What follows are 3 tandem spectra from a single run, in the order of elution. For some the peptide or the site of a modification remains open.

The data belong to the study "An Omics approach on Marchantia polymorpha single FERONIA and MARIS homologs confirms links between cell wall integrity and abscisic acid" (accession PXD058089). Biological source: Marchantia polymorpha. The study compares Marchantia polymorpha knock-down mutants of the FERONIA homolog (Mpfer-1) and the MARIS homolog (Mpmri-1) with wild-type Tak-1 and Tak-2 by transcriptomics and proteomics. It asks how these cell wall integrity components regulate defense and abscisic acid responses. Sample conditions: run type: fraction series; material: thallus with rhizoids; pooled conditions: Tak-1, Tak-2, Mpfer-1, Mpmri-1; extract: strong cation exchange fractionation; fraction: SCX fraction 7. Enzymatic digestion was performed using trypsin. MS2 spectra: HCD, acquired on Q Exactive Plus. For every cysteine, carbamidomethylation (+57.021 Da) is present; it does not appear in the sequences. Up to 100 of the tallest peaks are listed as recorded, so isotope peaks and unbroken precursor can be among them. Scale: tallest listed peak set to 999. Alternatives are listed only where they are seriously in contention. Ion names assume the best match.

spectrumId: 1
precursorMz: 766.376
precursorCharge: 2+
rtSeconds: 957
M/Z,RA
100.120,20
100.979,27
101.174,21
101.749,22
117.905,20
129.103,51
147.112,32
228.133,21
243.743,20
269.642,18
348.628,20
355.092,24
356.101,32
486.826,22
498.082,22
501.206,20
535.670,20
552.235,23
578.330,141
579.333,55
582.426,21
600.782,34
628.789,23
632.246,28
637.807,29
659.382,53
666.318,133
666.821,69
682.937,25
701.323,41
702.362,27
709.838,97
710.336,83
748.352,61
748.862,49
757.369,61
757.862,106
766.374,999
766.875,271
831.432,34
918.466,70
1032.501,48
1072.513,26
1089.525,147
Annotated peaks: y1 147.112, y5 659.382, y7 831.432, y8 918.466, y9 1032.501, y10 1089.525, y12(2+) 637.807, y13(2+) 666.318, y14(2+) 709.838, b8 701.323, y1-H2O 129.103, y10-NH3 1072.513, y11-NH3(2+) 600.782, precursor-H2O(2+) 757.369, precursor-NH3(2+) 757.862, precursor(2+) 766.374, internal-NL 228.133, y13(2+)+i 666.821, y14(2+)+i 710.336, precursor(2+)+i 766.875
First choice: LSGGQGNSGDENLRK
How sure: 99%
Alternatives: nothing close
Modifications: none
Calculated monoisotopic mass: 1530.7386 Da
Organism: Marchantia polymorpha
Precursor neutral mass: 1530.737 Da

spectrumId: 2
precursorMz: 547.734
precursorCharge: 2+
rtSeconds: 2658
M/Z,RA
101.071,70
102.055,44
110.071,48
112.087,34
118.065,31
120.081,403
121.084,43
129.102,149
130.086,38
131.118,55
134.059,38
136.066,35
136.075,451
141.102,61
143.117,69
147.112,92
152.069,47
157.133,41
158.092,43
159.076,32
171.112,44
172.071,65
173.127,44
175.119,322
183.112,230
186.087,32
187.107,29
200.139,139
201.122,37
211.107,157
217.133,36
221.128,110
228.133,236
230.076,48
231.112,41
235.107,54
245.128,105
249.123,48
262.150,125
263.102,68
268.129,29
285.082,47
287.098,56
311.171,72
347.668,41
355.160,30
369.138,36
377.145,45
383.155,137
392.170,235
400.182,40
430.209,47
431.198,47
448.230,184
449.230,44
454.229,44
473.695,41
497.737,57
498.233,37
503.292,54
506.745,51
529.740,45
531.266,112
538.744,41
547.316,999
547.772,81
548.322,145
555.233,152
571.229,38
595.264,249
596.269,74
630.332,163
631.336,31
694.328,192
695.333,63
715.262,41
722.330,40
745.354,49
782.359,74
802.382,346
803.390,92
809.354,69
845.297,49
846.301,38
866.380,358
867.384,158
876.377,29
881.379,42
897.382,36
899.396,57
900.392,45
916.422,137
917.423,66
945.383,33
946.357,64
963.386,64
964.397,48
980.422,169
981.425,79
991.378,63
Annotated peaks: none made
First choice: none found
Precursor neutral mass: 1093.453 Da
Seems to contain ions of: LNGDVM(ox)WSR (2+, m/z 547.26): y1 175.119, b2 228.133, y2 262.150, b4 400.182, y3 448.230, y4 595.264, y7 866.380, y8 980.422

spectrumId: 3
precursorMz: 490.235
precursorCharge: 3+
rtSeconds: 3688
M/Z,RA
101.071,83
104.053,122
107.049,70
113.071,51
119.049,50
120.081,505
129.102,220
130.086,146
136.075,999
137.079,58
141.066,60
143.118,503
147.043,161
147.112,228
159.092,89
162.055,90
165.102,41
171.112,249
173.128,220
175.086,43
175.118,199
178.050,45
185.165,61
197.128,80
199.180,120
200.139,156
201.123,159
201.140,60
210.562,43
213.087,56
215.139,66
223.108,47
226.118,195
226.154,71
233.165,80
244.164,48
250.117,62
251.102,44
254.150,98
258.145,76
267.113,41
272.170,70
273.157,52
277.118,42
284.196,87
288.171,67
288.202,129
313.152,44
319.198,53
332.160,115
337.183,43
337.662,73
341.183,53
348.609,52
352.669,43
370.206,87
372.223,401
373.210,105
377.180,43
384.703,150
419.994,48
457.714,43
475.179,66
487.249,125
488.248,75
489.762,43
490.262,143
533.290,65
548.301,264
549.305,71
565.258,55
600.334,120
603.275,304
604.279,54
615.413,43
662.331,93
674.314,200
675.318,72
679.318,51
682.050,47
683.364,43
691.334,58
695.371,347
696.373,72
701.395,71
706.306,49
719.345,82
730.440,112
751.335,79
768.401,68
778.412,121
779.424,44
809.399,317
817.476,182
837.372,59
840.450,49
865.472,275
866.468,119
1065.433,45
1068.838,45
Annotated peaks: none made
First choice: no peptide assigned
Precursor neutral mass: 1467.683 Da